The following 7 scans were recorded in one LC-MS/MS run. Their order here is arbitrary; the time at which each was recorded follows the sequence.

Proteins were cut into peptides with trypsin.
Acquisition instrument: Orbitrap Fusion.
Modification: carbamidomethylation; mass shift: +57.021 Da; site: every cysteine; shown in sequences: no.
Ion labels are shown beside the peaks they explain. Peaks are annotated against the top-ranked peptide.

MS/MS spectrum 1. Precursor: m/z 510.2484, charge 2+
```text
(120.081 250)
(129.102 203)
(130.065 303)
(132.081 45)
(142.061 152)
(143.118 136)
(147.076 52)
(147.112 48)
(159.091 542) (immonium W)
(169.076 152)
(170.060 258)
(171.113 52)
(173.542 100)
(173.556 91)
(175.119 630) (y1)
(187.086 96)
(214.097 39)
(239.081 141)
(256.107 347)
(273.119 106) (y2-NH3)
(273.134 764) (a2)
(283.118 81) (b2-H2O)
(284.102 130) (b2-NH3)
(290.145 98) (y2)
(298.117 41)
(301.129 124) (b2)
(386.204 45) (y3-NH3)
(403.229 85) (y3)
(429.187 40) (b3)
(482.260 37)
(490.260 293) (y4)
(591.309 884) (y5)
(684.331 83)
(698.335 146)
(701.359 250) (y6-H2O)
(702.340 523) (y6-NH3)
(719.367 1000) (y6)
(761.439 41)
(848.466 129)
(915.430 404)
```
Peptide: NWQTSLDR
Assignment confidence: 0.99
tR = 31.2 min

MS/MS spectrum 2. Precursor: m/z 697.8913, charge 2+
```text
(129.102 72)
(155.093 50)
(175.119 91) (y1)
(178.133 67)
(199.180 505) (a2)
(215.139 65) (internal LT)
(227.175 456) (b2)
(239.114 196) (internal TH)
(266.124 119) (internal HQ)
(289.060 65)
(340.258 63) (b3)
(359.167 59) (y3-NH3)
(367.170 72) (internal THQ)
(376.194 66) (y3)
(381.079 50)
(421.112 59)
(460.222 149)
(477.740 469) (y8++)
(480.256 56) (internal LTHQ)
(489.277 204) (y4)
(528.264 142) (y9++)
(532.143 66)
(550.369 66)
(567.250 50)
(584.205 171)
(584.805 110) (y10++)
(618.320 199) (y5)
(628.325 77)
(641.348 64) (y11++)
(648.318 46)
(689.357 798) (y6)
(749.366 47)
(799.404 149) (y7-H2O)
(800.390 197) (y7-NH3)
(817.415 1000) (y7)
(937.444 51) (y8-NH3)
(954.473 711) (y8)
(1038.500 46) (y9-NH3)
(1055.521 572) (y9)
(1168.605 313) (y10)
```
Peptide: LLLTHQAEINSR
Assignment confidence: 0.99
tR = 29.5 min

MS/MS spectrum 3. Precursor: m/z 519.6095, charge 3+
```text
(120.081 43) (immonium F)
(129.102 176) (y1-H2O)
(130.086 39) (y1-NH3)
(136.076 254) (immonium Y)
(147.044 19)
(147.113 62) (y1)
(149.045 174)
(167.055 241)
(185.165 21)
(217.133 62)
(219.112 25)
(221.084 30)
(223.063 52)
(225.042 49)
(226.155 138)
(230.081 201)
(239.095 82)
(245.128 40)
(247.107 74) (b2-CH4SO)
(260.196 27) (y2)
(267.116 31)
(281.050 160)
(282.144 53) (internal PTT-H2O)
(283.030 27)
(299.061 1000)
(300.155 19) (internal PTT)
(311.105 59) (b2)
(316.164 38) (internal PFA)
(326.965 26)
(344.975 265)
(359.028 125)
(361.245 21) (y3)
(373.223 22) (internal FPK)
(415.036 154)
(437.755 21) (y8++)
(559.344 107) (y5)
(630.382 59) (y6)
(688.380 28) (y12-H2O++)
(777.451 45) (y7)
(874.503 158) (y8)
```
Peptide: YM[Oxidation]FPKPFAPTTLK
Assignment confidence: 0.99
tR = 36.0 min

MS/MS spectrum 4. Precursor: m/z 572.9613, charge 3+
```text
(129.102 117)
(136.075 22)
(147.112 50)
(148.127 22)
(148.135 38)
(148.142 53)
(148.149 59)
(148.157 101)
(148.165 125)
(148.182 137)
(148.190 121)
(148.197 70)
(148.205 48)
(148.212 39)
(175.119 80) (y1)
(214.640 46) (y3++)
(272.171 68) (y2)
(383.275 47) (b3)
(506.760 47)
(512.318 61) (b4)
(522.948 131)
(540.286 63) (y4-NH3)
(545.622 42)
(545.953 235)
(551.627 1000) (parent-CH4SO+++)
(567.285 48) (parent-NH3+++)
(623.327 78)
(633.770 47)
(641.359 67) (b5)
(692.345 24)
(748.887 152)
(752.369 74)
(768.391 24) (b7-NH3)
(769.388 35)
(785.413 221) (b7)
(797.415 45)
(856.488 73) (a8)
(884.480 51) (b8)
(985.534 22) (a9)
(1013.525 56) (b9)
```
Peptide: RLLEESGVEM[Oxidation]ERPR
Assignment confidence: 0.99
tR = 27.4 min

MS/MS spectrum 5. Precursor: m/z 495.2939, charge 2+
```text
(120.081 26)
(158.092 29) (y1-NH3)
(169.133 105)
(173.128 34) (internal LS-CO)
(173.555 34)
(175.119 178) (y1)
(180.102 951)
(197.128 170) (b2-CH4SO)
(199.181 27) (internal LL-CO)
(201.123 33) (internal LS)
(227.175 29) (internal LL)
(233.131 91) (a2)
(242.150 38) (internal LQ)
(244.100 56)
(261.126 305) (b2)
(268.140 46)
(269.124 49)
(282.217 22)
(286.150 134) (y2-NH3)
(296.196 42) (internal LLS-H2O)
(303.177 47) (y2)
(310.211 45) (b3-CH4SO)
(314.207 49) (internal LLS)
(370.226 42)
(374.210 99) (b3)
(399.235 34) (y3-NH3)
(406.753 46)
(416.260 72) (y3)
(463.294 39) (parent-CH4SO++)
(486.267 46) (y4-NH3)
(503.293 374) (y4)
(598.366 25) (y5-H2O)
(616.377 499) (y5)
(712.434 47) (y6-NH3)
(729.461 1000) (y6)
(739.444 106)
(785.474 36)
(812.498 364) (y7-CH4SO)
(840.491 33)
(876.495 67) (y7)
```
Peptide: IM[Oxidation]LLSLQR
Assignment confidence: 0.99
tR = 37.0 min

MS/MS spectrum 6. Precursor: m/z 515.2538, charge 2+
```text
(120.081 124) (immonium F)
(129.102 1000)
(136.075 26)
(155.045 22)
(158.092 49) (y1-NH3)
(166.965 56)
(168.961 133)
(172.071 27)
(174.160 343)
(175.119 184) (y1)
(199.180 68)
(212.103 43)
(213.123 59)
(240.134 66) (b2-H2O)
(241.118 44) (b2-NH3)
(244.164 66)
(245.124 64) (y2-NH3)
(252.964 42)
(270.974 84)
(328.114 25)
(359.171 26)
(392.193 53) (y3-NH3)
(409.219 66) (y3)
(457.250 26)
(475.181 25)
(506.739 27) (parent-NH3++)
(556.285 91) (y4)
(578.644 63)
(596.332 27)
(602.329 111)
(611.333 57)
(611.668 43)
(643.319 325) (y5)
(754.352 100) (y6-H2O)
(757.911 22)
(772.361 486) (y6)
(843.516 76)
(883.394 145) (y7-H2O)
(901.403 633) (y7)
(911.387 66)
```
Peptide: KEESFFSR
Assignment confidence: 0.99
tR = 28.9 min

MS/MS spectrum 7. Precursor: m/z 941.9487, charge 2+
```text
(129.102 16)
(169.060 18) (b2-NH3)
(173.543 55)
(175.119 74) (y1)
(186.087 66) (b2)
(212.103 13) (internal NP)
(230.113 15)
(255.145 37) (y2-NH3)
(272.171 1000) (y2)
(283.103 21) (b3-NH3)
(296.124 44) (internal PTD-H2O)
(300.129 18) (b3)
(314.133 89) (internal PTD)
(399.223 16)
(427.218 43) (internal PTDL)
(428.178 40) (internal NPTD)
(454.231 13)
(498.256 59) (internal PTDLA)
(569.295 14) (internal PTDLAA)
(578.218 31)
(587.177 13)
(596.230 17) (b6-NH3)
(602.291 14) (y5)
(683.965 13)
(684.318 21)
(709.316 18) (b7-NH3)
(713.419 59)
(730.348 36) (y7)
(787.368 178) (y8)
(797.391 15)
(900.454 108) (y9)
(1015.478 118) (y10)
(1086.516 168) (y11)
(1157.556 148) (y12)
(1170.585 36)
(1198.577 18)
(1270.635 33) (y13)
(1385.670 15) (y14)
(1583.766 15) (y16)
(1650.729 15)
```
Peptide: ANNPTDLAADIGGANTDPR
Assignment confidence: 0.99
tR = 35.5 min